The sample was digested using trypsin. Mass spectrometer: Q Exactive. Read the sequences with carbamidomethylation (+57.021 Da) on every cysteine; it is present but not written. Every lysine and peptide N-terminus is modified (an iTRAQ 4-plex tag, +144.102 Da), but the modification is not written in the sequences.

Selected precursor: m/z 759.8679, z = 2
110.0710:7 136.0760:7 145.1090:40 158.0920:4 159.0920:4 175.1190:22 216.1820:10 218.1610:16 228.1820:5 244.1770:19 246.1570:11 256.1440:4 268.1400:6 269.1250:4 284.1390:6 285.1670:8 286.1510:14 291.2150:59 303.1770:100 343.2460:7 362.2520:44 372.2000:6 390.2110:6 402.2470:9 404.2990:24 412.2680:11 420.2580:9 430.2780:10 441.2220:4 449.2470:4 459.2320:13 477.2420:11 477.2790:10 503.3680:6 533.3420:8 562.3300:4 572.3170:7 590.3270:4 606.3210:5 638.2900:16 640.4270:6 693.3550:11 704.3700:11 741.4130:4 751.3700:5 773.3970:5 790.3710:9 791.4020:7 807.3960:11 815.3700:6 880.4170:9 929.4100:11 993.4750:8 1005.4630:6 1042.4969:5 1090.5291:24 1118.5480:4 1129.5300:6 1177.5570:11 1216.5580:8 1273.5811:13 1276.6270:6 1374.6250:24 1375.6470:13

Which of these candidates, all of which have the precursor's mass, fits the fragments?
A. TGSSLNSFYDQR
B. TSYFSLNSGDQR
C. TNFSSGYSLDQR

Option A.

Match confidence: 99%
Fragment assignments: 136.08 -> imm(Y), 145.11 -> whole tag, 158.09 -> y1-NH3, 175.12 -> y1, 218.16 -> a1, 246.16 -> b1, 285.17 -> b2-H2O, 286.15 -> y2-NH3, 303.18 -> b2, 372.20 -> b3-H2O, 390.21 -> b3, 449.25 -> a4, 459.23 -> b4-H2O, 477.24 -> b4, 562.33 -> a5, 572.32 -> b5-H2O, 590.33 -> b5, 704.37 -> b6, 773.40 -> b7-H2O, 791.40 -> b7, 815.37 -> y6, 929.41 -> y7, 1042.50 -> y8, 1129.53 -> y9, 1216.56 -> b10, 1273.58 -> y11